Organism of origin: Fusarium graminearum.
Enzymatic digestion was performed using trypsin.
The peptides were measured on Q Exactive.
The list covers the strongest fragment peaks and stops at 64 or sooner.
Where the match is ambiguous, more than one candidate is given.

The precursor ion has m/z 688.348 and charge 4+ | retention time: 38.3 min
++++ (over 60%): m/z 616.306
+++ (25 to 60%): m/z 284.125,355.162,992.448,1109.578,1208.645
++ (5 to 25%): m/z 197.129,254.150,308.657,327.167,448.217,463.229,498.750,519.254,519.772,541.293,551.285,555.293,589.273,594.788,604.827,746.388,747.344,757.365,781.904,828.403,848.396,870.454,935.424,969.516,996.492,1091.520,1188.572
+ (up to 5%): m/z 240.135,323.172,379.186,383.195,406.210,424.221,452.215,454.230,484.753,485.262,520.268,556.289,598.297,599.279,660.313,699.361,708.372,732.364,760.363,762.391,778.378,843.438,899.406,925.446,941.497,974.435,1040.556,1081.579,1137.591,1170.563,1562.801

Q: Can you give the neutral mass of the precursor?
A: 2749.363 Da; that is (m/z − 1.00728) times 4.

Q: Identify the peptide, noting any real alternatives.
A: APAPPHQEPAIVPADAPVGSTMPASADR 0.99

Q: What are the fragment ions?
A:
616.31: y6
284.13: int PAD
1208.65: b12
992.45: y10
1109.58: b11
355.16: int QEP
996.49: b10
747.34: y7
1188.57: y12
555.29: b11^2
308.66: y6^2
498.75: b10^2
828.40: b8
519.25: y5
1091.52: y11
935.42: y9
604.83: b12^2
848.40: y8
327.17: int PASA
781.90: b16^2
448.22: y4
463.23: b9^2
254.15: int PVG
197.13: int VP
594.79: y12^2
746.39: b15^2
589.27: int PPHQE
551.29: int PADAPV
1562.80: b16
240.14: b3
452.22: int PADAP
599.28: y6-NH3
699.36: b7
383.20: int VPAD
974.44: y10-H2O
1170.56: y12-H2O
660.31: int PHQEPA
1081.58: a11
598.30: y6-H2O
454.23: b9-H2O^2

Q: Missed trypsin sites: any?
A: It has none.

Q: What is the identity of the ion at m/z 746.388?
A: The peak at m/z 746.388 is assigned to b15^2, which represents the first 15 residues (APAPPHQEPAIVPAD), charge 2+.

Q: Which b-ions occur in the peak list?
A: b3, b7, b8, b9, b10, b11, b12, b15 and b16.

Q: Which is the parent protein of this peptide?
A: Signal recognition particle SEC65 subunit (FUG_LOCUS89419, A0A2H3HAP1, Gibberella zeae), residues 44 to 71.